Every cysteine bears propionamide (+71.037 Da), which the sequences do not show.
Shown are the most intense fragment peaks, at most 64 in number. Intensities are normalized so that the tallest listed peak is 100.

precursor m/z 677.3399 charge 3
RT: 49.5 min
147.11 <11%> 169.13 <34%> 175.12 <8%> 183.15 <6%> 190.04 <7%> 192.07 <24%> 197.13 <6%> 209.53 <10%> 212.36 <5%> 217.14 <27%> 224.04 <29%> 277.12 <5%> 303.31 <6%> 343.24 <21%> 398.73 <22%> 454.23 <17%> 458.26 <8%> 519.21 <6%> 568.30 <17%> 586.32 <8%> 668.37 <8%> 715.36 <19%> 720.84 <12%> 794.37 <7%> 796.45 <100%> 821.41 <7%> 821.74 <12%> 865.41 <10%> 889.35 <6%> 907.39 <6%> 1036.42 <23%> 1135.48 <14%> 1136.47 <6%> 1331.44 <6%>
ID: GSKADEDGFEVVPIQDPVK
Match confidence: fairly high, 90%
Modifications: none; Precursor error: -1.2 ppm; Intensity explained: 53%; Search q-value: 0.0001; Species: Mus musculus
Fragment annotation:
147.11 <11%>(y1) 169.13 <34%>(int(VP-CO)) 175.12 <8%>(n/a) 183.15 <6%>(n/a) 190.04 <7%>(n/a) 192.07 <24%>(n/a) 197.13 <6%>(int(VP)) 209.53 <10%>(n/a) 212.36 <5%>(n/a) 217.14 <27%>(n/a) 224.04 <29%>(n/a) 277.12 <5%>(int(FE)) 303.31 <6%>(n/a) 343.24 <21%>(y3) 398.73 <22%>(y7^2+) 454.23 <17%>(int(PIQD)) 458.26 <8%>(y4) 519.21 <6%>(n/a) 568.30 <17%>(n/a) 586.32 <8%>(y5) 668.37 <8%>(n/a) 715.36 <19%>(n/a) 720.84 <12%>(n/a) 794.37 <7%>(n/a) 796.45 <100%>(y7) 821.41 <7%>(n/a) 821.74 <12%>(n/a) 865.41 <10%>(n/a) 889.35 <6%>(n/a) 907.39 <6%>(n/a) 1036.42 <23%>(b10) 1135.48 <14%>(b11) 1136.47 <6%>(n/a) 1331.44 <6%>(n/a)

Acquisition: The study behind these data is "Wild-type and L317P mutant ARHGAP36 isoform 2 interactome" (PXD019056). The sample under study is from Mus musculus. Conditions of this sample: strain: NIH-3T3; material: fibroblast cells; treatment: retroviral transduction of ARHGAP36-LAP; time: 24 hours after transduction; medium: DMEM with 10% calf serum; extract: LAP tandem affinity purification (anti-GFP and S-protein beads), on-bead digest. Protease used: trypsin.